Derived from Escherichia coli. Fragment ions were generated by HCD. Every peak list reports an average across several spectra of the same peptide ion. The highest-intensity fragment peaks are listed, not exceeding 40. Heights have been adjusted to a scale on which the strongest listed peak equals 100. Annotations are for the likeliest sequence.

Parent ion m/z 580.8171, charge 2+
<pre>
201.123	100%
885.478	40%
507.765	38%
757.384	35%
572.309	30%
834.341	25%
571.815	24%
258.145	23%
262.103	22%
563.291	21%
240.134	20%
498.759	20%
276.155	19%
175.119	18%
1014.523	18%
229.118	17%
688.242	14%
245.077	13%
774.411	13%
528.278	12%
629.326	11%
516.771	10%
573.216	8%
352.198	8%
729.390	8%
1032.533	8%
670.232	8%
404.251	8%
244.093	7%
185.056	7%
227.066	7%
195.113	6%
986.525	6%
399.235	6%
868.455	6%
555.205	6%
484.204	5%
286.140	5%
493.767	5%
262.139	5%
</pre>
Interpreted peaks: {"276.16": "y2 +EK", "404.25": "y3 +K", "399.24": "b3 +RIE", "528.28": "b4 +E", "629.33": "b5 +T", "757.38": "b6 +Q", "885.48": "b7 +K", "1014.52": "b8 +E", "507.77": "b8^2", "258.15": "y2-H2O", "986.53": "y8-H2O", "868.46": "b7-NH3", "498.76": "b8-H2O^2", "729.39": "a6", "571.82": "parent-H2O^2", "572.31": "parent-NH3^2"}
Peptide: RIEETQKEK
Reliability: 99%
Modifications: none | Molecular formula: C48H85N15O18 | Calculated mass: 1159.6197 Da | Matched intensity: 46% | Backbone bonds with an ion: 6 of 8 | Taxon: Escherichia coli | Order not shown by the fragments: R1-E3